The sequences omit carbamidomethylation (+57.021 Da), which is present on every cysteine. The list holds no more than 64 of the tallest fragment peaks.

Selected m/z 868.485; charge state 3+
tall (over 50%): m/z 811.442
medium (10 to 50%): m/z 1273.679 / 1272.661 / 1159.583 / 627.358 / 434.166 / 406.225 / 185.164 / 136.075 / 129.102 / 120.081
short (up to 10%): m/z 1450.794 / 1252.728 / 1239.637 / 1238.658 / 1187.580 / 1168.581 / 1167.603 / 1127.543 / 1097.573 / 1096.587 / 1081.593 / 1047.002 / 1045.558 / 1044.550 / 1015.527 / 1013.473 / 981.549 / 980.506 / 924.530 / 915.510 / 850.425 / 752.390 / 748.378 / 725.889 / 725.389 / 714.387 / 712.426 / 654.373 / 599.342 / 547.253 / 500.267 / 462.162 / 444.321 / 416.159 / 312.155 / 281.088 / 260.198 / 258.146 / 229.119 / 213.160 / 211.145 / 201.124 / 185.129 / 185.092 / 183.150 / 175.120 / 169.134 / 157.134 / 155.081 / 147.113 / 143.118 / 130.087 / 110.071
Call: VLGDTLLTKPVDIAADGLPSPNQLR, 0.99
Modified residues: none; Intensity explained: 40%; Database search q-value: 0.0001; Protein's organism: Mus musculus; Residues the ladder does not order: V1-L2, G3-L6, T8-D12, P21-L24
Ion assignments:
ion	m/z
y7	811.442
y7²⁺	406.225
y5	627.358
a2	185.164
y9	981.549
b2	213.160
y10	1096.587
y11	1167.603
y1	175.120
b6	599.342
int. PVD	312.155
y6	714.387
b7	712.426
y8	924.530
y12	1238.658
b12	1252.728

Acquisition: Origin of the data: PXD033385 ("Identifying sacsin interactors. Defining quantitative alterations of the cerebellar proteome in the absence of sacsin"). Organisms in this study: Homo sapiens and Mus musculus. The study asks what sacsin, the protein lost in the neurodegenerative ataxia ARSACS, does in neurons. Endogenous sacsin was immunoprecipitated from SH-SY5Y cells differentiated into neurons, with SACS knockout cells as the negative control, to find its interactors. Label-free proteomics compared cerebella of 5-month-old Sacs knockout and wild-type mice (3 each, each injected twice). The digesting enzyme was trypsin. Fragmentation was done with HCD.